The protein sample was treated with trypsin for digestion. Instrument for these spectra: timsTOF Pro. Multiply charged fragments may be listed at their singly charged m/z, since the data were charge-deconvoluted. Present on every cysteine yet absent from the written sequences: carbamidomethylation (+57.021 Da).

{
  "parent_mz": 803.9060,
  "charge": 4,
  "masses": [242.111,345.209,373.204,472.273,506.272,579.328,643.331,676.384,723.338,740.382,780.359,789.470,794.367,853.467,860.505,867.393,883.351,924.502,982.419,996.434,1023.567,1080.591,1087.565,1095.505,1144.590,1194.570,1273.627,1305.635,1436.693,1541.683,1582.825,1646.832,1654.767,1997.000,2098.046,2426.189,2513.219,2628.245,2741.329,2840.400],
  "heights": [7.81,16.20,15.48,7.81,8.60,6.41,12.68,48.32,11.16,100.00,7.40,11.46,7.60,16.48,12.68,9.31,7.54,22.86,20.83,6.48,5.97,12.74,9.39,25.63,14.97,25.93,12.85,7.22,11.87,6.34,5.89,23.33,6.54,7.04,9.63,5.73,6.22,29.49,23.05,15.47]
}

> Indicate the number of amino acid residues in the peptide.
It contains 30 residues.

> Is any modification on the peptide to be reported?
Yes, the peptide is modified: oxidation on M29.

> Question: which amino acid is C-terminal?
That is arginine (R).

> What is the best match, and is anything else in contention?
TTGIVLDSGDGVTHNVPIYEGYALPHAIM(+15.99)R
ID confidence: secure
Competing matches: n/a

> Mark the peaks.
506.272 -> y4 | 643.331 -> y5 | 740.382 -> y6 | 853.467 -> y7 | 924.502 -> y8 | 1087.565 -> y9 | 1144.590 -> y10 | 1273.627 -> y11 | 1436.693 -> y12 | 1646.832 -> y14 | 1997.000 -> y17 | 2098.046 -> y18 | 2426.189 -> y22 | 2513.219 -> y23 | 2628.245 -> y24 | 2741.329 -> y25 | 2840.400 -> y26 | 373.204 -> b4 | 472.273 -> b5 | 676.384 -> y6-CH4SO | 789.470 -> y7-CH4SO | 860.505 -> y8-CH4SO | 1023.567 -> y9-CH4SO | 1080.591 -> y10-CH4SO | 1582.825 -> y14-CH4SO | 1305.635 -> y24-H2O^2 | 242.111 -> b3-H2O | 345.209 -> a4

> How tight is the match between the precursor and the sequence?
A theoretical m/z of 803.9066 puts the error at -0.7 ppm.

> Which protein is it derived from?
Actin, alpha skeletal muscle (Acta1, P68134), residues 150 to 179 (other genes whose proteins hold it: 4).

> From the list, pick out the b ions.
b4 and b5.